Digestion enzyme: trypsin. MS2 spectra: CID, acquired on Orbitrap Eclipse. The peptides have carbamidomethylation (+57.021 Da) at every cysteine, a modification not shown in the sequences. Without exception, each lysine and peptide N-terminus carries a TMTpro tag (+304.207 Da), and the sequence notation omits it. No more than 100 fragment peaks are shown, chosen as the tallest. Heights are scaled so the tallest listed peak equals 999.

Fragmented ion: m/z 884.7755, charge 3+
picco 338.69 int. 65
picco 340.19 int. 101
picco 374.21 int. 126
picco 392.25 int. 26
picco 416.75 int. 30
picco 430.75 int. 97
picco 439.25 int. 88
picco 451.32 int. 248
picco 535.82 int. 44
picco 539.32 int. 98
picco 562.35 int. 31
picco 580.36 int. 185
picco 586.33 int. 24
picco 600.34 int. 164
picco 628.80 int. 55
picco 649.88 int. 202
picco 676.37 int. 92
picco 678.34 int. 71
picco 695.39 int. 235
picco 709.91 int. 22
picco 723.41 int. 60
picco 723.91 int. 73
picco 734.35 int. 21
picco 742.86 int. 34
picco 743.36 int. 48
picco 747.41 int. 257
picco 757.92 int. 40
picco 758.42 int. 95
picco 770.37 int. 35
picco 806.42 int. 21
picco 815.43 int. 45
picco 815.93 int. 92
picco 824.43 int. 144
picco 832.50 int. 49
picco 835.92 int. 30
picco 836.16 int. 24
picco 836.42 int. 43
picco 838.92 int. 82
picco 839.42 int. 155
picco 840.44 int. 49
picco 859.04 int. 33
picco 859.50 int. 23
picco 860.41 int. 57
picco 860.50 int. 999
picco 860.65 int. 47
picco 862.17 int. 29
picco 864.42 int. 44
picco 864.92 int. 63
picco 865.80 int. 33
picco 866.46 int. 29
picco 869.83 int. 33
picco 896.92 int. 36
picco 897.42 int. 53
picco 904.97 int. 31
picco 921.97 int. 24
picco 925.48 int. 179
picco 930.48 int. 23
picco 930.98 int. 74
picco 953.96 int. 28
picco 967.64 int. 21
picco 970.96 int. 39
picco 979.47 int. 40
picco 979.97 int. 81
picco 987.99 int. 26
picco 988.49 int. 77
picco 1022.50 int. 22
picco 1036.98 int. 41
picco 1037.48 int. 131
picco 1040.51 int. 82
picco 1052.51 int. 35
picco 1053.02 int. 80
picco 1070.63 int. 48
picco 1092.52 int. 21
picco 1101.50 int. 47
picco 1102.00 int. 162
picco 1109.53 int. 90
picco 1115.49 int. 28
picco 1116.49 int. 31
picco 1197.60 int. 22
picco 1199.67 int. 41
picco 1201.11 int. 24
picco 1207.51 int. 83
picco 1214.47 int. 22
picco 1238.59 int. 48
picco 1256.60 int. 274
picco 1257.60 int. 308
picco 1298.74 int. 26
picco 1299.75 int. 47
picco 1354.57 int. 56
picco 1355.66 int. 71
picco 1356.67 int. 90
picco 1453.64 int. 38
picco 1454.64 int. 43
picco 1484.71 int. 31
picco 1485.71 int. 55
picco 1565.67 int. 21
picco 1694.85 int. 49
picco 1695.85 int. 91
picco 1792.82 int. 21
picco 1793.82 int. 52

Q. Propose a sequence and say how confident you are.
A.
* SFHAIPIEVFS[Phospho]DTEDEK	99%

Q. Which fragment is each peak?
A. [(338.69, "b3 2+"), (340.19, "int. PIE"), (374.21, "b4 2+"), (392.25, "b1"), (430.75, "b5 2+"), (439.25, "int. PIEV"), (451.32, "y1"), (535.82, "b7 2+"), (539.32, "b2"), (562.35, "y2-H2O"), (580.36, "y2"), (586.33, "int. PIEVF"), (600.34, "b8 2+"), (628.80, "y8-H3PO4 2+"), (649.88, "b9 2+"), (676.37, "b3"), (678.34, "y9-H3PO4 2+"), (695.39, "y3"), (723.41, "b10 2+"), (723.91, "b10 2+ isotope"), (742.86, "y10-H3PO4 2+"), (743.36, "y10-H3PO4 2+ isotope"), (747.41, "b4"), (757.92, "b11-H3PO4 2+"), (806.42, "y4-H2O"), (815.43, "b12-H3PO4 2+"), (824.43, "y4"), (832.50, "a5"), (860.50, "b5"), (864.42, "b12 2+"), (864.92, "b12 2+ isotope"), (896.92, "y12 2+"), (897.42, "y12 2+ isotope"), (925.48, "y5"), (930.48, "b14-H3PO4 2+"), (979.47, "b14 2+"), (979.97, "y14-H2O 2+"), (987.99, "b15-H3PO4 2+"), (1022.50, "y6-H2O"), (1036.98, "b15 2+"), (1040.51, "y6"), (1052.51, "b16-H3PO4 2+"), (1053.02, "b16-H3PO4 2+ isotope"), (1070.63, "b7"), (1101.50, "b16 2+"), (1109.53, "y7-H3PO4"), (1199.67, "b8"), (1207.51, "y7"), (1256.60, "y8-H3PO4"), (1257.60, "y8-H3PO4 isotope"), (1298.74, "b9"), (1354.57, "y8"), (1355.66, "y9-H3PO4"), (1356.67, "y9-H3PO4 isotope"), (1453.64, "y9"), (1454.64, "y9 isotope"), (1484.71, "y10-H3PO4"), (1485.71, "y10-H3PO4 isotope"), (1565.67, "y10-NH3"), (1694.85, "y12-H3PO4"), (1695.85, "y12-H3PO4 isotope"), (1792.82, "y12")]

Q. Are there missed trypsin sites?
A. None.